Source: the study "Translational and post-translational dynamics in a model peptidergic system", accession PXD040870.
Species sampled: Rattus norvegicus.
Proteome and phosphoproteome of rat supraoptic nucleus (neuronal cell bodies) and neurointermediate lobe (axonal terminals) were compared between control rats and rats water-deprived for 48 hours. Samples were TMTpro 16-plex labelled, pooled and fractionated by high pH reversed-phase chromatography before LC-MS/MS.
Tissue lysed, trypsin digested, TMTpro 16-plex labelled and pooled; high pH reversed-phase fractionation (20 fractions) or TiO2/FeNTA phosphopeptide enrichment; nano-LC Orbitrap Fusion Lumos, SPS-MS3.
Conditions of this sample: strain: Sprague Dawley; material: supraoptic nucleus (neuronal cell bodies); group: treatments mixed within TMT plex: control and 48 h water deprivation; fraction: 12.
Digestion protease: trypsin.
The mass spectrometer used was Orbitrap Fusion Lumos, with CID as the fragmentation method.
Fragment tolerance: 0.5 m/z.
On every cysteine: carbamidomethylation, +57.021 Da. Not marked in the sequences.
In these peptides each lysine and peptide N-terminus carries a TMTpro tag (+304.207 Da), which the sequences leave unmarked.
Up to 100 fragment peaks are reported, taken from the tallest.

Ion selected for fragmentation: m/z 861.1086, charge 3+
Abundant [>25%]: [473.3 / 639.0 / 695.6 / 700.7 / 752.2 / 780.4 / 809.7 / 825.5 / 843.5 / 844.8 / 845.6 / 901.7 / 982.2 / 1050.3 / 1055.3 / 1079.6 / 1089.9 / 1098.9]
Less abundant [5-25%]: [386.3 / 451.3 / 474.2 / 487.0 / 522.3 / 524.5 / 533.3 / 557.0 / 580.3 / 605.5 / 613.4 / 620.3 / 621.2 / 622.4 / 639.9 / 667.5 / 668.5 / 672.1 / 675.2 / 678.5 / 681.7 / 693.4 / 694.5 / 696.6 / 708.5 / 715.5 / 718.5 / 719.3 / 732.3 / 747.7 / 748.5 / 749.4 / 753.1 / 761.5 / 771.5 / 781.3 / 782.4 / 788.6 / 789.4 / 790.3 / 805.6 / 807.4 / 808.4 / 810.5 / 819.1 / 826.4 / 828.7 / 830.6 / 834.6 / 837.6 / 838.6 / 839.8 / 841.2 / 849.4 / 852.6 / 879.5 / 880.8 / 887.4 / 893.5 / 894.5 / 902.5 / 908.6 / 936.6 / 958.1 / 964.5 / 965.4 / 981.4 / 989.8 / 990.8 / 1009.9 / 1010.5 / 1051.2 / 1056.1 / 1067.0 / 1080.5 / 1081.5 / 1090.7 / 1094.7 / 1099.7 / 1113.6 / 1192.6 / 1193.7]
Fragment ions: 386.3 y(3); 473.3 y(4); 620.3 y(5); 780.4 y(6); 893.5 y(7); 964.5 y(8); 1079.6 y(9); 1192.6 y(10); 825.5 y(15)(2+); 718.5 b(3); 524.5 b(6)(2+); 639.0 b(9)(2+); 695.6 b(10)(2+); 752.2 b(11)(2+); 809.7 b(12)(2+); 901.7 b(14)(2+); 1055.3 b(16)(2+); 1098.9 b(17)(2+); 474.2 y(4) isotope; 719.3 b(3) isotope; 894.5 y(7) isotope; 1080.5 y(9) isotope
Likeliest peptide: HLYTLDGGDIIN(+0.98)ALCFSPNR
Est. probability: 0.98
PTMs: deamidation on N12
Error: +2.8 ppm
Intensity explained: 35%
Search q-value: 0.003
Neutral mass: 2580.304 Da
Residues whose order the peaks leave open: H1-Y3, T4-L5, G7-D9, P18-R20